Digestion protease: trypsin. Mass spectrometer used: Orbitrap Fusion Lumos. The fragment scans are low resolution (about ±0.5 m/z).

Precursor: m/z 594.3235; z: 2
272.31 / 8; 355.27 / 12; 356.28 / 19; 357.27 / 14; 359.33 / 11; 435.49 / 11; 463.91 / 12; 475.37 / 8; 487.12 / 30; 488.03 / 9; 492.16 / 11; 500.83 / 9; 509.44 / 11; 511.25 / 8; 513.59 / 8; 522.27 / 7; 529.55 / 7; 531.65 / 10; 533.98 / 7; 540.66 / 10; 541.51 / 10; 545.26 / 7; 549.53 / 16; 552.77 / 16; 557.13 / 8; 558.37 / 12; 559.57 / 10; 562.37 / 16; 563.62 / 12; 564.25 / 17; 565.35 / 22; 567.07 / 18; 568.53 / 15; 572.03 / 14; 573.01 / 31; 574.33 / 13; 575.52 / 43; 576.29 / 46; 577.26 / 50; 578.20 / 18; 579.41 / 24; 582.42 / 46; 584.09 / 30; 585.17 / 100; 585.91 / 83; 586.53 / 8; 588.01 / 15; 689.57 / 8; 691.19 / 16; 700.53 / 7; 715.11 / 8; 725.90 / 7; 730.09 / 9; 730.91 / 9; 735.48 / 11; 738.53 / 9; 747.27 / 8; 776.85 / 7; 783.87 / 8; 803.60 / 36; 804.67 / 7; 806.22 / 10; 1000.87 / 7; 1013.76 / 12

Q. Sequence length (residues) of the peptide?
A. Number of residues: 11.

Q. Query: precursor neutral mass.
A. That works out to 1186.632 Da: (m/z − 1.00728) × 2.

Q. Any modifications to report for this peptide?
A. No, there is none to report.

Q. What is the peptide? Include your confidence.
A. GLTINNSEAIR
Estimated confidence: 0.99

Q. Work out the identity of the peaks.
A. parent-H2O²⁺ at 585.17, y5 at 575.52, y7 at 803.60, y3 at 359.33, y9²⁺ at 509.44, b3 at 272.31, b7 at 700.53, y7+i at 804.67

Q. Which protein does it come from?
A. Ubiquitin carboxyl-terminal hydrolase (SELMODRAFT_94540, D8RHZ4), residues 118 to 128 (shared; other genes: 1).